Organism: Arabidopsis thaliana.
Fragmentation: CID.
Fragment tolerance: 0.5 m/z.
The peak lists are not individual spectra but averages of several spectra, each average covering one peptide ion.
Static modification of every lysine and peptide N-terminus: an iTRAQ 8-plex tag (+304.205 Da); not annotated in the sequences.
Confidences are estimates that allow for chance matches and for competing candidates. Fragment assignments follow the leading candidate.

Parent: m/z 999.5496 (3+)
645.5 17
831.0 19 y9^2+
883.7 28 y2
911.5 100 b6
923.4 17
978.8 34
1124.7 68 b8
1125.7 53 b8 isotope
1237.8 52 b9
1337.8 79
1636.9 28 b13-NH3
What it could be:
1. SGSLFDNVLVSDDPEYAKK (fairly high)
Monoisotopic mass: 2995.6270 Da
Share of listed intensity explained: 70%
Bond coverage: 5 of 18
Species: Arabidopsis thaliana
Residues whose order the peaks leave open: S1-D6, N7-V8, S11-A17